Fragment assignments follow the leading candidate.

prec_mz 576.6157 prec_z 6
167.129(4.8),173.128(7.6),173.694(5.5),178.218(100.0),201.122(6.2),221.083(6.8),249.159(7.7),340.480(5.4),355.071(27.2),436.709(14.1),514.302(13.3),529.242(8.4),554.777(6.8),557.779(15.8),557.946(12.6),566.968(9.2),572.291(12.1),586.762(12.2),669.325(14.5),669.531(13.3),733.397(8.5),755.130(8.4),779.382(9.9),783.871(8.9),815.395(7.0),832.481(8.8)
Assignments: 815.395 -> y7; 436.709 -> y8++ +G; 529.242 -> y10++ +GQ; 586.762 -> y11++ +D
Peptide call: GGPLDGTYRLIQFHFHWGSLDGQGSEHTVDK (prob. 60%); something unlisted (prob. 40%)
Neutral mass: 3453.651 Da

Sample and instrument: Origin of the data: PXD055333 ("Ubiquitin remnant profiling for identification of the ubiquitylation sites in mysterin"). The analysed material came from Homo sapiens. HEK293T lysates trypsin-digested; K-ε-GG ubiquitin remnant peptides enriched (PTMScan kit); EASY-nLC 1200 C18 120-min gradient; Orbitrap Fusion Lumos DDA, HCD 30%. Conditions of this sample: strain: HEK293T; material: cells; genotype: mysterin RING finger mutant (H4014N) overexpression; extract: K-ε-GG ubiquitin remnant peptide enrichment. Digestion protease: trypsin. Instrument and fragmentation method: Orbitrap Fusion Lumos, HCD.